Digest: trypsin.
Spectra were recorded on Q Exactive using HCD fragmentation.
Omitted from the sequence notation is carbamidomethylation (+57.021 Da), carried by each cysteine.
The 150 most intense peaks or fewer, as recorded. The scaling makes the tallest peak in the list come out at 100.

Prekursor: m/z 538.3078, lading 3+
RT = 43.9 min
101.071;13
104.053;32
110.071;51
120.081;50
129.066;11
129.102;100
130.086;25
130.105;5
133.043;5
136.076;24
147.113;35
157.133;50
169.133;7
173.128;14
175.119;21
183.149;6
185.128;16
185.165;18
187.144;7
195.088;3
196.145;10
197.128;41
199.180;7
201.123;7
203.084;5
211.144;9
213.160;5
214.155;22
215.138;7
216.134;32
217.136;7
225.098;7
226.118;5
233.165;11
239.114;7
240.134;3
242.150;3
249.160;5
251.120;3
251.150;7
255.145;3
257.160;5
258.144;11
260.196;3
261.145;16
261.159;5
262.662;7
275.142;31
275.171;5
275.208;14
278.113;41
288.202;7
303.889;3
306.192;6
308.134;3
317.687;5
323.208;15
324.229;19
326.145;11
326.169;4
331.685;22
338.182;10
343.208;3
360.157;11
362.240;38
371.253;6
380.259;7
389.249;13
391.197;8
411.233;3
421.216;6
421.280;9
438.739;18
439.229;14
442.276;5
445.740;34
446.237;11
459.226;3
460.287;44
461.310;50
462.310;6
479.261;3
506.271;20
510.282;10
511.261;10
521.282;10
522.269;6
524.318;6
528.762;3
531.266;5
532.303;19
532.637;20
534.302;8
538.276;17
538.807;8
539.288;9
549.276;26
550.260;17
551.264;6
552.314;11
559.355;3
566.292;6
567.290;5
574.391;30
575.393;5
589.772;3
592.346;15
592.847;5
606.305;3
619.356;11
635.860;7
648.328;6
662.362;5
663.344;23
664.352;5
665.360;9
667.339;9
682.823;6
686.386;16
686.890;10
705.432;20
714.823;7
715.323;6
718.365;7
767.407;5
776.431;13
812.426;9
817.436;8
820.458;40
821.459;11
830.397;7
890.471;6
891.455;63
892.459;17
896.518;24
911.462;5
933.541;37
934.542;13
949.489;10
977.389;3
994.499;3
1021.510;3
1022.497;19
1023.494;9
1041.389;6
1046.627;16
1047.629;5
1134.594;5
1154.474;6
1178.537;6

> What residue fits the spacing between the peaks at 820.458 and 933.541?
Observed 113.083, residue mass 113.084, matched to leucine or isoleucine (L/I).

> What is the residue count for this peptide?
Residue count: 14.

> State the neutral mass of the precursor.
With 1.00728 as the proton mass, (m/z − 1.00728) × 3 = 1611.902 Da.

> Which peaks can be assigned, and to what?
147.113 (y1) | 275.208 (y2) | 362.240 (y3) | 461.310 (y4) | 574.391 (y5) | 705.432 (y6) | 820.458 (y7) | 933.541 (y8) | 1046.627 (y9) | 592.346 (y10(2+)) | 635.860 (y11(2+)) | 686.386 (y12(2+)) | 242.150 (b2) | 129.102 (y1-H2O) | 130.086 (y1-NH3) | 326.169 (b3-NH3) | 549.276 (b5-H2O) | 550.260 (b5-NH3) | 275.142 (b5-H2O(2+)) | 662.362 (b6-H2O) | 663.344 (b6-NH3) | 331.685 (b6-H2O(2+)) | 776.431 (b7-NH3) | 890.471 (b8-H2O) | 891.455 (b8-NH3) | 445.740 (b8-H2O(2+)) | 1021.510 (b9-H2O) | 1022.497 (b9-NH3) | 511.261 (b9-H2O(2+)) | 1134.594 (b10-H2O) | 101.071 (a1) | 214.155 (a2) | 532.303 (parent-H2O(3+)) | 185.165 (internal LV-CO) | 187.144 (internal IT-CO) | 197.128 (internal IT-H2O) | 213.160 (internal LV) | 215.138 (internal IT) | 216.134 (internal SK) | 225.098 (internal SH) | 251.150 (internal HL) | 308.134 (internal TSH-H2O) | 326.145 (internal TSH) | 338.182 (internal SHL) | 360.157 (internal LDM) | 439.229 (internal ITSH) | 459.226 (internal DMLV) | 479.261 (internal HLLD) | 104.053 (imm(M)) | 110.071 (imm(H)) | 130.105 (y1-H2O M+1) | 217.136 (internal SK M+1) | 446.237 (b8-H2O(2+) M+1) | 462.310 (y4 M+1) | 532.637 (parent-H2O(3+) M+1) | 551.264 (b5-NH3 M+1) | 575.393 (y5 M+1) | 592.847 (y10(2+) M+1) | 664.352 (b6-NH3 M+1) | 686.890 (y12(2+) M+1) | 821.459 (y7 M+1) | 892.459 (b8-NH3 M+1) | 934.542 (y8 M+1) | 1023.494 (b9-NH3 M+1) | 1047.629 (y9 M+1)

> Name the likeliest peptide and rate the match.
QITSHLLDMLVSKK [almost certain]

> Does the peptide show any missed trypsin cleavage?
Uncut after K13; total 1.